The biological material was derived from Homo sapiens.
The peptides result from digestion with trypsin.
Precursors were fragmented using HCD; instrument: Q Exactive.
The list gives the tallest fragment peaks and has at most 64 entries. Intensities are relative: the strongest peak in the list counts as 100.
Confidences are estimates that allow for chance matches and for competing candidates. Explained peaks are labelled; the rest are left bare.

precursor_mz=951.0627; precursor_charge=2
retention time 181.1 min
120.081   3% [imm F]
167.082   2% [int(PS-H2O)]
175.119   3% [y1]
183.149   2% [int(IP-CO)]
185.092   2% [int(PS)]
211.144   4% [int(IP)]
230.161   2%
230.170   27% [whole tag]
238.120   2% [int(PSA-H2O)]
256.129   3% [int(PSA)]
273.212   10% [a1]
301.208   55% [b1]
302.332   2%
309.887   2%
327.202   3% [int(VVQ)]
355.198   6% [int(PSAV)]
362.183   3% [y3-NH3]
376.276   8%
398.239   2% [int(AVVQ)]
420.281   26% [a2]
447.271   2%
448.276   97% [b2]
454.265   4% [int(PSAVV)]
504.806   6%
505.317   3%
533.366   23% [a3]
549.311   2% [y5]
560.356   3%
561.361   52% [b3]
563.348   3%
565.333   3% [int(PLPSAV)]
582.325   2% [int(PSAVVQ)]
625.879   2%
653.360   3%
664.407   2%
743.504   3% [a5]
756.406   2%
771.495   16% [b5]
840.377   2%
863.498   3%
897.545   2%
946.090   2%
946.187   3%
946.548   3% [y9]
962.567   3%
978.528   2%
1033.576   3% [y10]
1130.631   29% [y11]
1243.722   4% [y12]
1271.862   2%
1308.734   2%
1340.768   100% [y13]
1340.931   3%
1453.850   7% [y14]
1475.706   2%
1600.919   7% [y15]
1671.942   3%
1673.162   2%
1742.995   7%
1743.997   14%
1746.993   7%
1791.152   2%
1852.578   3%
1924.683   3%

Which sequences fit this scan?
#1 [TMT6plex]-AFIPLPSAVVQAVFGR (high)

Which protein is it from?
Epimerase family protein SDR39U1 (SDR39U1, Q9NRG7), residues 240 to 255.